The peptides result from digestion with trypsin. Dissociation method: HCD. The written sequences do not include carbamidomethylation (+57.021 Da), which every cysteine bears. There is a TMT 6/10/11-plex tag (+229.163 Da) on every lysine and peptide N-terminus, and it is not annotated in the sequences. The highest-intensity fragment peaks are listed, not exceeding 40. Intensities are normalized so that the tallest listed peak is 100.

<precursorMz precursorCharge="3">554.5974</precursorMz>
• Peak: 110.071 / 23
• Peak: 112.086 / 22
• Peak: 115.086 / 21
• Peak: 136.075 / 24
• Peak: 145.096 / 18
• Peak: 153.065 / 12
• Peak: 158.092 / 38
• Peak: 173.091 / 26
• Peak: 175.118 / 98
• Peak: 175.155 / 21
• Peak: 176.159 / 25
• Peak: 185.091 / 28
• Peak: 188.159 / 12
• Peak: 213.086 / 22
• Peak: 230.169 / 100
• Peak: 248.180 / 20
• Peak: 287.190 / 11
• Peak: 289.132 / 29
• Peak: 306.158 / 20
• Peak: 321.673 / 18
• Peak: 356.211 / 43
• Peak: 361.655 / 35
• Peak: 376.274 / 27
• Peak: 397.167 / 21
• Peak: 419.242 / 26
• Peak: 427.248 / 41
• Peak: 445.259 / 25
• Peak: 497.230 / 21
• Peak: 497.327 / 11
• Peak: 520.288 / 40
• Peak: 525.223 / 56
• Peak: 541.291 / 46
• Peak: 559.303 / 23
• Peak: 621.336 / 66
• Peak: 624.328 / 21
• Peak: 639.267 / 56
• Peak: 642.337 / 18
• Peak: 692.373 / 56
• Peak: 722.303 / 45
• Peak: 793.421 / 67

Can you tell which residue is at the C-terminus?
Arginine [R].

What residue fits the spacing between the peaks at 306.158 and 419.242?
The step is 113.084; leucine or isoleucine (L/I) has residue mass 113.084 and matches it.

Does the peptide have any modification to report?
Yes. Modification(s): phosphorylation on S1.

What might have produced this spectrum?
S[Phospho]GANTETATTLMR
Estimated probability: 0.99
Lower-ranked matches: n/a

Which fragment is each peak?
whole tag: 230.169
y1: 175.118
y7: 793.421
y5: 621.336
b4: 639.267
b3: 525.223
y6: 692.373
b4-H3PO4: 541.291
b5-H2O: 722.303
b2-H3PO4: 356.211
b3-H3PO4: 427.248
y4: 520.288
y1-NH3: 158.092
y2-NH3: 289.132
y3: 419.242
internal TA: 173.091
imm(R-NH3): 112.086
a3: 497.230
b1: 397.167
y2: 306.158
internal TA-CO: 145.096
b5-H3PO4: 642.337

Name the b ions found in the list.
b1, b3 and b4.

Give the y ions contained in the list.
y1, y2, y3, y4, y5, y6 and y7.

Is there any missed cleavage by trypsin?
Missed sites: 0.

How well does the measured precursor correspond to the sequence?
Theoretical m/z = 554.5971, thus error = +0.6 ppm.